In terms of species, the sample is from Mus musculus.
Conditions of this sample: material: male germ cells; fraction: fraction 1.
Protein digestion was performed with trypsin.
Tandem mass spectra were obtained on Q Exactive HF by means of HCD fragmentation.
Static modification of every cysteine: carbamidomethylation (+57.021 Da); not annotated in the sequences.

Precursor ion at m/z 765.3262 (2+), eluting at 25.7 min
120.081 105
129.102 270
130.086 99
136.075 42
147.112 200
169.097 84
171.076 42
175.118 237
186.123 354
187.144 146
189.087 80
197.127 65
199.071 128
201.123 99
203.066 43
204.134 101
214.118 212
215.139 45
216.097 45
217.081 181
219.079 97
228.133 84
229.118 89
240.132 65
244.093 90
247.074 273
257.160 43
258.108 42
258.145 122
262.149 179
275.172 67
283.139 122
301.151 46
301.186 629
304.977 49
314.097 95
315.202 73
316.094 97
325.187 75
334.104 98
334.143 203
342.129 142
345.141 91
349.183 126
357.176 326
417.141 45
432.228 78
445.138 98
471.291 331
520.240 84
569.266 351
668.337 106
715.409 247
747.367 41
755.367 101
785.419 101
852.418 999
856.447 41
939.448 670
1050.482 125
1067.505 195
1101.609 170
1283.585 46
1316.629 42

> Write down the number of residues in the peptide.
Residue count: 14.

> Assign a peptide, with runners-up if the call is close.
MDSEQSPSVGYSSR
P(correct): 0.99
Lower-ranked matches: none

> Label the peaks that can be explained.
175.118	y1
262.149	y2
349.183	y3
569.266	y5
668.337	y6
755.367	y7
852.418	y8
939.448	y9
1067.505	y10
1283.585	y12
247.074	b2
334.104	b3
1050.482	y10-NH3
316.094	b3-H2O
445.138	b4-H2O
219.079	a2
345.141	int. SEQ
136.075	Y immonium

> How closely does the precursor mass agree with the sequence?
Theoretical m/z 765.3305; mass error -5.6 ppm.